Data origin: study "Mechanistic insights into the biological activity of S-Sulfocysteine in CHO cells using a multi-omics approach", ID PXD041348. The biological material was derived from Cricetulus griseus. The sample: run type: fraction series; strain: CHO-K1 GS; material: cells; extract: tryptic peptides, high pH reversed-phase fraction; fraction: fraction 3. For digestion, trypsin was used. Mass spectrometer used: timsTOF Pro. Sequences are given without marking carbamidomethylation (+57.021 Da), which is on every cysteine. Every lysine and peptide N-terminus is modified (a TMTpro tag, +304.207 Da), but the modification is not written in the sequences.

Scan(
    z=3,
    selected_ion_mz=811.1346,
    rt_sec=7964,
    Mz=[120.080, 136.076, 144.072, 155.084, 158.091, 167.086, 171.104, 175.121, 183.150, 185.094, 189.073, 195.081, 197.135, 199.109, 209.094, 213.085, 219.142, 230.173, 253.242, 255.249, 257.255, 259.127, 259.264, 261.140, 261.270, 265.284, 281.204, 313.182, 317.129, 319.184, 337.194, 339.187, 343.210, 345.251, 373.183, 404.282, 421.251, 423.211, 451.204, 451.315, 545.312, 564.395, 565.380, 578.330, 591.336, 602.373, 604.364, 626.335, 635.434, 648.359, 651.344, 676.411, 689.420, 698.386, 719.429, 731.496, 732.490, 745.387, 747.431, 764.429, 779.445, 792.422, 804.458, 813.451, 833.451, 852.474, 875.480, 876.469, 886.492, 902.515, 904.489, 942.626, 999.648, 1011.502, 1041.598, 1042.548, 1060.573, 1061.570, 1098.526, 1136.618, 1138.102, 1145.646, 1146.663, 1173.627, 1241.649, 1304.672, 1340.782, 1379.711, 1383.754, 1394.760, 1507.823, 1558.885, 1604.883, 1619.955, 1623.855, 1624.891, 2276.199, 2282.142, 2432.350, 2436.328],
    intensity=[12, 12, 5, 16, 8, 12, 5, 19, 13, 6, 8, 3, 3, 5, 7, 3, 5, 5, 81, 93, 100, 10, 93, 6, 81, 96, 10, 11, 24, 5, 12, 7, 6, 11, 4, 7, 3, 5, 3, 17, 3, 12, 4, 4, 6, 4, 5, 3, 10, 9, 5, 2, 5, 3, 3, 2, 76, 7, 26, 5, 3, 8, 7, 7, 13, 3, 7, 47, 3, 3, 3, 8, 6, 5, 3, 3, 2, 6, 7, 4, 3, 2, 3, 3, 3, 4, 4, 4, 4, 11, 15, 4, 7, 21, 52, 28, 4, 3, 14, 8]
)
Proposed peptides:
- SQAGVEPSIMGAGPIPAIK [0.99]
Modifications: only the fixed ones | Molecular formula: C96[13C]14H185N23[15N]4O31S | Monoisotopic mass: 2430.3802 Da | Mass error: +0.7 ppm | Explained intensity: 17% | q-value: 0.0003 | From protein: Acetyl-CoA acetyltransferase, cytosolic (LOC100760000, G3HGP4) | Species: Cricetulus griseus | Peptide ends: one end was not made by the enzyme
Annotated peaks: {"y1+": 451.315, "y2+": 564.395, "y3+": 635.434, "y4+": 732.490, "y6+": 942.626, "y7+": 999.648, "b3+": 591.336, "b4+": 648.359, "b5+": 747.431, "b6+": 876.469, "b8+": 1060.573, "b9+": 1173.627, "b10+": 1304.672, "b8-H2O+": 1042.548, "a5+": 719.429, "a9+": 1145.646}